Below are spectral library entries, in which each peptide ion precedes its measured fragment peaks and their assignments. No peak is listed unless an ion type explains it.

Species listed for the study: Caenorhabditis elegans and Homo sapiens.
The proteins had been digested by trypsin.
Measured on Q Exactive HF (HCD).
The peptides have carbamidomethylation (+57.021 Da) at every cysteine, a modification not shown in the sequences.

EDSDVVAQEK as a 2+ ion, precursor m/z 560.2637
(84.045 23.2) (imm(E-H2O))
(84.081 26.2) (imm(K-NH3))
(101.072 14.3) (imm(Q))
(102.056 39.3) (a1+)
(129.103 44.3) (y1-H2O+)
(130.086 29.4) (y1-NH3+)
(147.113 53.8) (y1+)
(171.113 11.9) (VA internal)
(175.072 9.3) (DS-CO internal)
(185.056 8.2) (DS-H2O internal)
(187.108 15.1) (DV-CO internal)
(200.104 19.8) (AQ internal)
(203.066 22.6) (DS internal)
(215.102 8.3) (DV internal)
(217.082 26.7) (a2+)
(227.066 42.6) (b2-H2O+)
(245.077 27.3) (b2+)
(258.109 13.8) (QE internal)
(258.145 34.3) (y2-H2O+)
(276.156 44.7) (y2+)
(299.174 14.8) (VAQ internal)
(302.135 18.0) (SDV internal)
(314.098 23.3) (b3-H2O+)
(329.147 15.4) (AQE internal)
(386.206 20.8) (y3-H2O+)
(387.188 29.4) (y3-NH3+)
(404.214 22.7) (y3+)
(428.215 10.9) (VAQE internal)
(429.125 64.5) (b4-H2O+)
(475.252 100.0) (y4+)
(528.193 11.3) (b5-H2O+)
(574.320 89.4) (y5+)
(673.389 33.2) (y6+)
(788.417 13.9) (y7+)
(875.443 20.7) (y8+)
Assignment confidence: confident, 99%

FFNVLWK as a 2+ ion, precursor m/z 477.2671
(72.081 8.3) (imm(V))
(84.082 11.1) (imm(K-NH3))
(86.097 68.1) (imm(L/I))
(87.056 2.4) (imm(N))
(120.081 100.0) (imm(F))
(129.102 12.5) (y1-H2O+)
(130.086 13.8) (y1-NH3+)
(147.113 17.6) (y1+)
(159.092 5.1) (imm(W))
(186.124 4.0) (NV-CO internal)
(214.118 9.1) (NV internal)
(262.117 4.8) (FN internal)
(267.149 19.6) (a2+)
(295.145 3.8) (b2+)
(300.170 2.6) (LW internal)
(316.167 2.8) (y2-NH3+)
(327.205 6.1) (NVL internal)
(333.192 14.9) (y2+)
(361.187 6.5) (FNV internal)
(446.276 6.9) (y3+)
(545.345 2.5) (y4+)
(659.389 6.0) (y5+)
(806.454 3.5) (y6+)
Assignment confidence: confident, 99%